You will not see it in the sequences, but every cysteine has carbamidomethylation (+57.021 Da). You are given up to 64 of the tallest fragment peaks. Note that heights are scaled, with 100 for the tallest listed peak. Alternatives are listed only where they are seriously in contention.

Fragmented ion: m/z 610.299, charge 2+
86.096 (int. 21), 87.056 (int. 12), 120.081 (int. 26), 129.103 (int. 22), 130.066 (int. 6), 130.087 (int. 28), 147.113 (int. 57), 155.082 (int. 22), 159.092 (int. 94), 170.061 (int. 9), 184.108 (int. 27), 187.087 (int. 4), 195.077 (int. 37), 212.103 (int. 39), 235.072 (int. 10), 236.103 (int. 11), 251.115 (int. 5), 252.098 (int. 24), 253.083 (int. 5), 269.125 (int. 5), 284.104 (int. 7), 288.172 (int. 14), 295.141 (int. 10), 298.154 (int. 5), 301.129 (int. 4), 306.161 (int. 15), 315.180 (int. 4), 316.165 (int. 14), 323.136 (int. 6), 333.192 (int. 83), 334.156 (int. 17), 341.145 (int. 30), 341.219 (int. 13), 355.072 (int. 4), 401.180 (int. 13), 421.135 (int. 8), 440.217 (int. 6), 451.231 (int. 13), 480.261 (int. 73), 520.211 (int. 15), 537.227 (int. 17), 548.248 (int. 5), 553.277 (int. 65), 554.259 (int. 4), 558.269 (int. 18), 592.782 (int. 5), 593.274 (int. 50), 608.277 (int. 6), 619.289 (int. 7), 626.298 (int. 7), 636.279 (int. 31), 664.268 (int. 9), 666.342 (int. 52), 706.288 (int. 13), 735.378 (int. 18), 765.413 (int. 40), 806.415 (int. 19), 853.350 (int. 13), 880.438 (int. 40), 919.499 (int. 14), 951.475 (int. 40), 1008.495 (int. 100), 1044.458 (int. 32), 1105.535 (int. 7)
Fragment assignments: {"y1": 147.113, "y2": 333.192, "y3": 480.261, "y4": 666.342, "y5": 765.413, "y6": 880.438, "y7": 951.475, "y8": 1008.495, "y9^2": 553.277, "b2": 212.103, "b3": 269.125, "b6": 554.259, "y1-18": 129.103, "y1-17": 130.087, "y2-18": 315.180, "y2-17": 316.165, "b2-17": 195.077, "b3-18": 251.115, "b3-17": 252.098, "b4-17": 323.136, "b6-17": 537.227, "a1": 87.056, "a2": 184.108, "int(PG)": 155.082, "int(WF-28)": 306.161, "int(WF)": 334.156, "int(PGAD)": 341.145, "int(DVW)": 401.180, "int(PGADV)": 440.217, "int(DVWF)": 548.248, "int(PGADVW)": 626.298, "Imm-F": 120.081, "Imm-W": 159.092}
Peptide call: NPGADVWFWK
Est. probability: 0.99
Mods: none; Elemental formula: C60H78N14O14; Monoisotopic mass: 1218.5822 Da; Explained intensity: 72%; Bond coverage: 9 of 9; From protein: ethanolamine-phosphate cytidylyltransferase (SMACR_05597, A0A8S8ZIR5); Species: Sordaria macrospora; Measured neutral mass: 1218.583 Da
Probably mixed in: WNLAGLNEFR, 2+, precursor 610.31. Ions: b2 301.129, y3 451.231, y6 735.378, y7 806.415, y8 919.499

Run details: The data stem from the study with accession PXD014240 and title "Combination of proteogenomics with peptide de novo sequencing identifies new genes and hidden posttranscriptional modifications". Source species: Sordaria macrospora. Sample conditions: strain: R19027 (wild type); genotype: wild type; genome: PRJNA391581; material: mycelium; time: 7 days; medium: BMM liquid medium; method: trypsin digestion, pH 8. The protein sample was treated with trypsin for digestion.